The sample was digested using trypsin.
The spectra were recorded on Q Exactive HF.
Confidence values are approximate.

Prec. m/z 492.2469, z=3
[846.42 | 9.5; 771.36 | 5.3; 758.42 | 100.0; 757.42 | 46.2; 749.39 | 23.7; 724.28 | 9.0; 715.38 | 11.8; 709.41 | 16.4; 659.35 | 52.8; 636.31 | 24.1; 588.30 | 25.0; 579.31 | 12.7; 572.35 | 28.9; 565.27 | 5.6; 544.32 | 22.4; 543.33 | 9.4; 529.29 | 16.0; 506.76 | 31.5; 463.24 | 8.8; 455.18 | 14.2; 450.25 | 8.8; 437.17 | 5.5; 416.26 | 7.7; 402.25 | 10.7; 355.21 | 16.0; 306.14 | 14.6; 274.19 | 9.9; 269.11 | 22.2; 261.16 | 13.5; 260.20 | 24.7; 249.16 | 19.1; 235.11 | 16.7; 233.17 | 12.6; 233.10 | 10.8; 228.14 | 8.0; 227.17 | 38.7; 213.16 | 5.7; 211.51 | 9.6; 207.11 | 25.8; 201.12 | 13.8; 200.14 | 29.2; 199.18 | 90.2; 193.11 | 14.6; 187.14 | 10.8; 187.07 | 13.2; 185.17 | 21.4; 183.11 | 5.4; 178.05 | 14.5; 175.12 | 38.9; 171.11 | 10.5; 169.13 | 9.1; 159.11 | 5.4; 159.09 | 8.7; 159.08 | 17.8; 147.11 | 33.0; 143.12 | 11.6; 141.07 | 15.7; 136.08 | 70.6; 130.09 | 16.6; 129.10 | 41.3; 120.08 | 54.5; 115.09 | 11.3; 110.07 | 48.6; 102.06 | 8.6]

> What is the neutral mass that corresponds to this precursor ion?
1473.719 Da, which is the difference m/z − 1.00728 multiplied by 3.

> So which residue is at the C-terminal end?
Arginine, symbol R.

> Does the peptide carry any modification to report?
Modifications to report: none.

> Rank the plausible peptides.
1. ADLYSSEHGIGGIR: almost certain, 99%

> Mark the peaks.
imm Y = 136.08 | imm H = 110.07 | y1+ = 175.12 | y10++ = 506.76 | y6+ = 572.35 | y11++ = 588.30 | a2+ = 159.08 | y7+ = 709.41 | y7++ = 355.21 | b2+ = 187.07 | y4+ = 402.25 | y9++ = 463.24 | imm E = 102.06 | int. GIG = 228.14

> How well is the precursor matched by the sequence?
The mass error is -1.6 ppm, as the calculated m/z is 492.2477.

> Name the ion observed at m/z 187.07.
The ion b2+ gives the peak at m/z 187.07; it corresponds to the first 2 residues (AD), charge 1+.

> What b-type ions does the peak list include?
b2.